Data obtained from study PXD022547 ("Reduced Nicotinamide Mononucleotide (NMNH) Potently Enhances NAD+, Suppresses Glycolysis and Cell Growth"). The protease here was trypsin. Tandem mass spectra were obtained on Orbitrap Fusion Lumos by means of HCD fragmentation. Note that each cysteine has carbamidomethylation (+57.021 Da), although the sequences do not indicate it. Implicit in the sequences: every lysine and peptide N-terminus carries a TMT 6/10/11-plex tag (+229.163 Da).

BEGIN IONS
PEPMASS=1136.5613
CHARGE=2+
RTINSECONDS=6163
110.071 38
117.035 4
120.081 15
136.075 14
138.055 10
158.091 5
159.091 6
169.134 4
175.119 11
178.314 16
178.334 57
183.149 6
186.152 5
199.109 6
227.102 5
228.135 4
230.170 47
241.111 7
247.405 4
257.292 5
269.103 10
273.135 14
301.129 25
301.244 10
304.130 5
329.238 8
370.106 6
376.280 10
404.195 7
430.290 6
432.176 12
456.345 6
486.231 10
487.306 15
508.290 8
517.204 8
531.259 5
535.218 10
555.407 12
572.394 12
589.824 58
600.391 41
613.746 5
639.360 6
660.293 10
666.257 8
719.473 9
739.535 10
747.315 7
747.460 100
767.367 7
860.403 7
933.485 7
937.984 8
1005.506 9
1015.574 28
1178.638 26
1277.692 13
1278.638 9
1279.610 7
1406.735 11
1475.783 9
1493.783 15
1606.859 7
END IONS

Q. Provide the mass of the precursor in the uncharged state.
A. By the relation M = (m/z − 1.00728) × 2, M is 2271.108 Da.

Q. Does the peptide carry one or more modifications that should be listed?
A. No reportable modification.

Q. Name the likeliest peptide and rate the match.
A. VTGLFPGNYVESIMHYTD
Posterior probability: 99%

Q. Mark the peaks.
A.
imm H 110.071
imm F 120.081
imm Y 136.075
whole tag 230.170
internal-HY-28 273.135
internal-HY 301.129
a1 301.244
b1 329.238
b2 430.290
b3 487.306
y4-18 517.204
internal-PGNYV 531.259
y4 535.218
a4 572.394
b4 600.391
internal-PGNYVE 660.293
y5 666.257
b5 747.460
b15^2 937.984
b8 1015.574
b9 1178.638
b10 1277.692
b11 1406.735
b12-18 1475.783
b12 1493.783
b13 1606.859